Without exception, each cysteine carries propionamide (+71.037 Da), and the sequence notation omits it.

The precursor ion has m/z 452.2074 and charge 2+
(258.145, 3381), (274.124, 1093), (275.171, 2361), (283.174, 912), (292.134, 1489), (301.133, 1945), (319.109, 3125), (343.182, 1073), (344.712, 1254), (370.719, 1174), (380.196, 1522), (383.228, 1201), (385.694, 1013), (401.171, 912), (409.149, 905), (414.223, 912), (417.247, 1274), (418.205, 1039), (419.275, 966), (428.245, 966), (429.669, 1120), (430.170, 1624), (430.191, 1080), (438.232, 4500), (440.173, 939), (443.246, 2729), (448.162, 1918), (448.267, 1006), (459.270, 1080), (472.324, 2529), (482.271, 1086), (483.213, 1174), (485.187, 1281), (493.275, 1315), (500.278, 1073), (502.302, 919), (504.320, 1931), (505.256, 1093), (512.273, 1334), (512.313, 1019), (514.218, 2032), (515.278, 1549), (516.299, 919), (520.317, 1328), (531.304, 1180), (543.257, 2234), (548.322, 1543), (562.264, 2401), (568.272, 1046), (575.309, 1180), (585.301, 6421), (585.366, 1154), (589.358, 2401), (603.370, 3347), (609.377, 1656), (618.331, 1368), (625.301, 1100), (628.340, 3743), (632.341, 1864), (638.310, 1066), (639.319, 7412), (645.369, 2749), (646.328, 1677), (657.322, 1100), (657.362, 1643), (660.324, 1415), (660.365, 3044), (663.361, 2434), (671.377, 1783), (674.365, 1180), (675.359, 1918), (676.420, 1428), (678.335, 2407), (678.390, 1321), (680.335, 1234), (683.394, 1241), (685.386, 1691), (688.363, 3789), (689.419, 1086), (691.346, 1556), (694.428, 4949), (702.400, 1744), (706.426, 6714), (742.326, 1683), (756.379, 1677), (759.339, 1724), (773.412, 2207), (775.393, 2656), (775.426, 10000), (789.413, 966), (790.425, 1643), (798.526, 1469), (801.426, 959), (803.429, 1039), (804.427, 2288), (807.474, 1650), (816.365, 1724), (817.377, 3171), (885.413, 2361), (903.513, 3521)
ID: SGCFYQK (90%)
Modified residues: only the fixed ones
Precursor mass error: +5.1 ppm
Matched intensity: 14%
Cleavages seen: 5 of 6
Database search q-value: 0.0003
From protein: Myelin-associated oligodendrocyte basic protein (MOBP, Q13875)
Residues: 49-55
Organism: Homo sapiens
Measured neutral mass: 902.400 Da
Labelled peaks: [(258.145, "y2-NH3"), (275.171, "y2"), (319.109, "b3"), (438.232, "y3"), (448.162, "b4-H2O"), (568.272, "y4-NH3"), (585.301, "y4"), (742.326, "y5-NH3"), (759.339, "y5"), (816.365, "y6")]

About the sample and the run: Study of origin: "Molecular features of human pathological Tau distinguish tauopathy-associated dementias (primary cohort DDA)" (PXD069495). Species: Homo sapiens. Experimental condition: material: cerebral cortex; clinical group: chronic traumatic encephalopathy; extract: sarkosyl-insoluble fraction. Proteins were digested with trypsin. Data acquired on timsTOF Pro.